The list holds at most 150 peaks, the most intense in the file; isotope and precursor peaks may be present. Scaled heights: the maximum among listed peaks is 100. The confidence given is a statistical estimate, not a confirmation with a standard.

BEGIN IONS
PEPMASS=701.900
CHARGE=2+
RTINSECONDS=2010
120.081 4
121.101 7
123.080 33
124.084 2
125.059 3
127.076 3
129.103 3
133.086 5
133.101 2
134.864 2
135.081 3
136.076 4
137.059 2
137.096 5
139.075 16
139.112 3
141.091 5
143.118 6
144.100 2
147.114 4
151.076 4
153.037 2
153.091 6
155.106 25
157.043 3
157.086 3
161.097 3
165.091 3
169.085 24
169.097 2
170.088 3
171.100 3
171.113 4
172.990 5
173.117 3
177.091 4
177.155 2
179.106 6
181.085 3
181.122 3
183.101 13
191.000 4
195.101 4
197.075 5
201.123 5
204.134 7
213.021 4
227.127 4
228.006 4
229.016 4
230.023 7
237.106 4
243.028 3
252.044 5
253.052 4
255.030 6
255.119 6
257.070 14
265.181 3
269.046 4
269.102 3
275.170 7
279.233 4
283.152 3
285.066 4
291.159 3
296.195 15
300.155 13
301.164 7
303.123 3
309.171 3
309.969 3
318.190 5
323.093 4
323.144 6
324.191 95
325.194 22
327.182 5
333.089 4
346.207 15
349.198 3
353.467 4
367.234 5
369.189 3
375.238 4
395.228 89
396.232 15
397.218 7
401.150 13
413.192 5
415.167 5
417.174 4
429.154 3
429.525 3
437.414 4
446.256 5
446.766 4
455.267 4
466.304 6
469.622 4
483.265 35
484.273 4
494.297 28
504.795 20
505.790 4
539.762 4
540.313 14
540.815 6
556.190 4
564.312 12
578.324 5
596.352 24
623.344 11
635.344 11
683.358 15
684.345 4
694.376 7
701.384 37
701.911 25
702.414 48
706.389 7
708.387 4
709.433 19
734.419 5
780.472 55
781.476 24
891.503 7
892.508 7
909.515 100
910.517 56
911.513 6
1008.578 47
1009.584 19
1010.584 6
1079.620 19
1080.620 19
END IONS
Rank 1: [-17.0265]-QLVAVEALIHAAGK (fairly high)
Modifications: cyclisation to pyroglutamate on the N-terminus
Elemental formula: C64H107N17O18
Backbone bonds with an ion: 11 of 13
Observed mass: 1401.785 Da
Order not shown by the fragments: Q1-V3
Peak labels: 129.103 [y1-18] | 143.118 [int(VA-28)] | 147.114 [y1] | 171.113 [int(VA)] | 204.134 [y2] | 275.170 [y3] | 296.195 [a3] | 300.155 [int(AVE)] | 324.191 [b3] | 325.194 [b3 13C] | 346.207 [y4] | 367.234 [a4] | 395.228 [b4] | 396.232 [b4 13C] | 446.256 [y9-18^2+] | 466.304 [a5] | 483.265 [y5] | 484.273 [y5 13C] | 494.297 [b5] | 504.795 [y10^2+] | 540.313 [y11^2+] | 540.815 [y11^2+ 13C] | 596.352 [y6] | 623.344 [b6] | 694.376 [b7] | 709.433 [y7] | 780.472 [y8] | 781.476 [y8 13C] | 891.503 [y9-18] | 892.508 [y9-18 13C] | 909.515 [y9] | 910.517 [y9 13C] | 911.513 [y9 13C2] | 1008.578 [y10] | 1009.584 [y10 13C] | 1010.584 [y10 13C2] | 1079.620 [y11] | 1080.620 [y11 13C]

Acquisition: The origin of the sample is Homo sapiens. Recorded for this sample: run type: fraction series; strain: HEK293; material: cells; fraction: 15. Fragmentation was carried out by HCD.